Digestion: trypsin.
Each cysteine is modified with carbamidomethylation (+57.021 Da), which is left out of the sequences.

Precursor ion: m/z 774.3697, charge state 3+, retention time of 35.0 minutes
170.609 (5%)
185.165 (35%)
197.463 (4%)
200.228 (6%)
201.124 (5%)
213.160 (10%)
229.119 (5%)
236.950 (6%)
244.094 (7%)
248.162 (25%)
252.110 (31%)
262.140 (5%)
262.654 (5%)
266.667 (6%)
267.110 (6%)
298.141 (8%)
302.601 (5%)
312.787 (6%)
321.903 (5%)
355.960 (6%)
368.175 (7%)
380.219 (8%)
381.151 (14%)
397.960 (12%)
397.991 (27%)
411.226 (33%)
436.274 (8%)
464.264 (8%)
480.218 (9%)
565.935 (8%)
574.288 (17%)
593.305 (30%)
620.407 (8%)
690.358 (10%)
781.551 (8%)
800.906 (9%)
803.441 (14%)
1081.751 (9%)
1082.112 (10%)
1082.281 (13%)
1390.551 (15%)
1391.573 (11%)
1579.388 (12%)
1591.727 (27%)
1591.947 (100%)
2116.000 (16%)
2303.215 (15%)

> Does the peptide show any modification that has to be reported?
Negative.

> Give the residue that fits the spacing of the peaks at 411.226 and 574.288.
Peak-to-peak difference 163.062; matches tyrosine (Y), residue mass 163.063.

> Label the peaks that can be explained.
y2 (248.162), y3 (411.226), y4 (574.288), y11 (1390.551), b2 (213.160), b4 (464.264), b5 (593.305), b6 (690.358), b7 (803.441), a2 (185.165), int NHE (381.151), int VNHE (480.218)

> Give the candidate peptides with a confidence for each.
IVNHEPIKDDDDDQLYYTK
Certainty: 99%